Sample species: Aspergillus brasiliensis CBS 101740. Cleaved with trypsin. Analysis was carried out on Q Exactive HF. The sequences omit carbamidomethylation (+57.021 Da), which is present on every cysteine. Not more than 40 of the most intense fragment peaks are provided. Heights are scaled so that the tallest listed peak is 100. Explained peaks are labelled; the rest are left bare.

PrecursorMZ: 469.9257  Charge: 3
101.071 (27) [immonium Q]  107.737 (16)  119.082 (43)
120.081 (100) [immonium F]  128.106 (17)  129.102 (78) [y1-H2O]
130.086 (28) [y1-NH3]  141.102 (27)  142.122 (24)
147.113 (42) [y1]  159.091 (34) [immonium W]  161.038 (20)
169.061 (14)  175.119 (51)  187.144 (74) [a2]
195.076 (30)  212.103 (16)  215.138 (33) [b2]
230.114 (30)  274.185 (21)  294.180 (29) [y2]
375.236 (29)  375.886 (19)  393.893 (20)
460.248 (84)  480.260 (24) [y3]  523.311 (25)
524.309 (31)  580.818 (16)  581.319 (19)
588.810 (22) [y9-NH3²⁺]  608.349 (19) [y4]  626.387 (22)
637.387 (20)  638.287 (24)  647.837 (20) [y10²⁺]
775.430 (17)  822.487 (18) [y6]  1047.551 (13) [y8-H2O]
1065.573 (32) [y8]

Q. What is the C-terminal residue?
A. Lysine, written K.

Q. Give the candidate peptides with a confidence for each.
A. ITQNETIKWFK
Estimated probability: 99%

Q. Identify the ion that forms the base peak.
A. The identity of the m/z 120.081 peak is immonium F: the immonium ion of phenylalanine.